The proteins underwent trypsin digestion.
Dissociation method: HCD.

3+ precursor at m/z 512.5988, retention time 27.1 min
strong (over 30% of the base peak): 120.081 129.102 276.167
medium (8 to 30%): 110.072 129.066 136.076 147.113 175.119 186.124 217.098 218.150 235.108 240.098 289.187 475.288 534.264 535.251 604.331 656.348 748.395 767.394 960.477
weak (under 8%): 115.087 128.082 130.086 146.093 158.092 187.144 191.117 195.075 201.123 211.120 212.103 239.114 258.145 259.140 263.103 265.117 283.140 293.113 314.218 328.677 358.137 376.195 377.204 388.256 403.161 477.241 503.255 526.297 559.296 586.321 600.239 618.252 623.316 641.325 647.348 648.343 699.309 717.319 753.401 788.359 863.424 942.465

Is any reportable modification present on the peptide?
Yes, specifically deamidation on N7.

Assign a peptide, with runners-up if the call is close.
1. FDGKKPN(+0.98)TLGSNTR (confidence 0.99)

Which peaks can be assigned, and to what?
mz,ion
120.081,Imm-F
158.092,y1-NH3
175.119,y1
186.124,int GK
235.108,a2
258.145,int LGS
259.140,y2-NH3
263.103,b2
276.167,y2
314.218,int GKK
328.677,b6-NH3++
477.241,y4
534.264,y5
647.348,y6
748.395,y7
863.424,y8
942.465,y9-H2O
960.477,y9

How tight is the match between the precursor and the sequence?
Computed m/z 512.5986, giving +0.4 ppm error.

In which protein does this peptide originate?
UDP-glucuronosyltransferase 2B15 (UGT2B15, P54855), residues 340 to 353; the same sequence is also encoded elsewhere (other genes: 1).